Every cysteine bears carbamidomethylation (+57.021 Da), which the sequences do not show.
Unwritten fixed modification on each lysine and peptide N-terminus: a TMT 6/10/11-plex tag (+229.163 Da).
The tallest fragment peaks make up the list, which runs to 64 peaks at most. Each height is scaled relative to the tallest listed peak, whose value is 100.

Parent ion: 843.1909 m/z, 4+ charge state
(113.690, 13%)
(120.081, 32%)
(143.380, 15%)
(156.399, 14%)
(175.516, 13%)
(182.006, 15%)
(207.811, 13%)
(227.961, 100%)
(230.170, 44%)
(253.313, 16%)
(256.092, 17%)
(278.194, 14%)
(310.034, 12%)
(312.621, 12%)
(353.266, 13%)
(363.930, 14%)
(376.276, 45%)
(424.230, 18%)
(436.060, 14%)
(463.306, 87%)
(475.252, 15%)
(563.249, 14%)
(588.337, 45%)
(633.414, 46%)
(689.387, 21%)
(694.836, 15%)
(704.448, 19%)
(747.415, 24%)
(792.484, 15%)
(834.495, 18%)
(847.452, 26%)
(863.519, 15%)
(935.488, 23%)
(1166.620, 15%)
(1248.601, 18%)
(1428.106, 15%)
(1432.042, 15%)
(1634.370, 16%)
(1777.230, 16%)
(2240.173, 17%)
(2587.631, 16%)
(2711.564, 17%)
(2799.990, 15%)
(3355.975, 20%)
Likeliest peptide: NMITGTSQADCAVLIVAAGTGEFEAGISK
Probability correct: 0.90
Other contenders: nothing close
Mods: only the fixed ones; Monoisotopic mass: 3368.7362 Da; Error: -0.5 ppm; Matched intensity: 41%; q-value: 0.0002
Labelled peaks: imm. F at 120.081, intact tag at 230.170, y1 at 376.276, y2 at 463.306, b2 at 475.252, b3 at 588.337, y4 at 633.414, b4 at 689.387, y5 at 704.448, b6 at 847.452, y9 at 1166.620, b10 at 1248.601

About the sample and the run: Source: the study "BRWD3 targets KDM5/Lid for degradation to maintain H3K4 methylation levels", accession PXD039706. The sample originates from Drosophila melanogaster. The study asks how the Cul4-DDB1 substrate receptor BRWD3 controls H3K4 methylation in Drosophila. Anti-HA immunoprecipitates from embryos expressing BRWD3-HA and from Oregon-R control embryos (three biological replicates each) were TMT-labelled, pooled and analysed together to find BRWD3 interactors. Proteins were subjected to digestion with trypsin. Fragmentation by HCD; spectra measured on Orbitrap Fusion.